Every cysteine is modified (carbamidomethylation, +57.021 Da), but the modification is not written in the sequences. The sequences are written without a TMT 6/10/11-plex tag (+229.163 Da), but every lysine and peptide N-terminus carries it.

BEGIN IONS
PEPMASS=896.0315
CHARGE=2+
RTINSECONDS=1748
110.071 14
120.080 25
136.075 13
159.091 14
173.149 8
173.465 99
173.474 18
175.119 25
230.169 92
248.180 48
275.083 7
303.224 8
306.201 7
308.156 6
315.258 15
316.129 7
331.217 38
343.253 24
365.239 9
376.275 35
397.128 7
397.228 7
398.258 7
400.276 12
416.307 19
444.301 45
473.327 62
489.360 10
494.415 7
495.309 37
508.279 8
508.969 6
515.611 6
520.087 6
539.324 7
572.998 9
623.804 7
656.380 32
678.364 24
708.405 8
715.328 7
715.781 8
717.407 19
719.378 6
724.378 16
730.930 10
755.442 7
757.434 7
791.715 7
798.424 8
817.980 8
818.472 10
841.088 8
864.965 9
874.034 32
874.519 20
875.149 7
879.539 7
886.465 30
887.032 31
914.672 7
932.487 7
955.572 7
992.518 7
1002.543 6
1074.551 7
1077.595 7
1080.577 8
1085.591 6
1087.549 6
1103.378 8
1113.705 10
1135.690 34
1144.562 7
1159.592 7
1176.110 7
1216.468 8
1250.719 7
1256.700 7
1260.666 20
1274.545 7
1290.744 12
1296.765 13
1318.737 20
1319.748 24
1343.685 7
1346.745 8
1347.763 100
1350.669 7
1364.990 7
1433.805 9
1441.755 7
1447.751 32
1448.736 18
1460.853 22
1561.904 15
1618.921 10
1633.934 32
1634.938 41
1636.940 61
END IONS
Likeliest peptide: TLPDVVTVIEPK with a sodium ion in place of a proton (+21.982 Da) (unlocalised)
Est. probability: 90%
Protein match: 40S ribosomal protein S3 (CTHT_0026360, G0S6I7)
Species: Chaetomium thermophilum
Annotated peaks:
1347.76 y10
230.17 whole tag
473.33 y2
444.30 b2
331.22 b1
376.28 y1
1135.69 y8
656.38 b4
887.03 parent-H2O(2+)
1319.75 b10 isotope
1460.85 y11
1318.74 b10
416.31 a2
1290.74 a10
730.93 y11(2+)
303.22 a1
955.57 b7
1250.72 y9
755.44 b5

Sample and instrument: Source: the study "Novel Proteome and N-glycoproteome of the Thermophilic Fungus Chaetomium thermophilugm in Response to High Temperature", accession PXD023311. Derived from Thermochaetoides thermophila. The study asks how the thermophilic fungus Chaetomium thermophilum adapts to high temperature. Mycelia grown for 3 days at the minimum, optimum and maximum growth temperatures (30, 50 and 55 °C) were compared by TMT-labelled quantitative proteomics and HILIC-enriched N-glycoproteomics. Recorded for this sample: strain: CGMCC 3.17990; material: mycelium; medium: CCM medium; time: 3 days growth; temperature: 30, 50 and 55 °C mixed in one TMT set; fraction: 6. Protease: trypsin. Instrument = Q Exactive Plus; fragmentation = HCD.